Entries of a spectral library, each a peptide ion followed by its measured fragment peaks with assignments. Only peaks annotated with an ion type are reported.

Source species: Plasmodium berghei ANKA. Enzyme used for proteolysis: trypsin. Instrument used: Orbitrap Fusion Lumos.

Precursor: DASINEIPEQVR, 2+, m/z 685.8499
158.093/3 (y1-NH3)
159.077/6 (a2)
173.129/10 (internal SI-CO)
175.119/5 (y1)
187.072/15 (b2)
201.124/4 (internal SI)
228.135/4 (internal IN)
244.094/8 (internal NE)
256.094/16 (b3-H2O)
274.104/18 (b3)
357.179/5 (internal INE)
369.177/9 (b4-H2O)
444.209/5 (internal SINE)
483.220/3 (b5-H2O)
611.317/7 (y5-NH3)
628.343/100 (y5)
630.275/5 (b6)
741.429/34 (y6)
870.471/17 (y7)
967.482/5 (y8-NH3)
984.514/52 (y8)
How sure: confident, 99%

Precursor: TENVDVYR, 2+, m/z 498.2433
136.076/17 (Imm-Y)
175.119/20 (y1)
203.103/77 (a2)
231.098/42 (b2)
345.141/13 (b3)
437.252/37 (y3)
552.280/45 (y4)
651.345/14 (y5)
765.391/100 (y6)
How sure: confident, 99%

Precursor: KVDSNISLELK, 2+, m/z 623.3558
129.102/100 (y1-H2O)
130.087/11 (y1-NH3)
147.113/31 (y1)
201.124/11 (internal IS)
260.198/41 (y2)
343.198/11 (b3)
389.240/13 (y3)
589.357/25 (y5)
903.518/19 (y8)
969.497/12 (b9-NH3)
986.517/25 (b9)
1018.544/80 (y9)
1099.603/18 (b10)
1117.612/50 (y10)
How sure: confident, 99%

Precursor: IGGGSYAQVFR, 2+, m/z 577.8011
136.076/13 (Imm-Y)
143.119/11 (a2)
171.113/35 (b2)
322.187/13 (y2)
549.316/19 (y4)
620.352/33 (y5)
783.415/28 (y6)
870.446/16 (y7)
927.472/16 (y8)
984.494/37 (y9)
985.494/37 (y9 M+1)
1041.515/100 (y10)
How sure: confident, 99%

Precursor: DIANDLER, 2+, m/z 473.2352
175.119/11 (y1)
201.124/100 (a2)
229.119/18 (b2)
300.156/3 (b3)
301.115/4 (internal AND)
304.162/4 (y2)
417.247/11 (y3)
532.276/6 (y4)
629.290/4 (y5-NH3)
646.318/19 (y5)
700.330/7 (y6-NH3)
717.355/83 (y6)
How sure: confident, 99%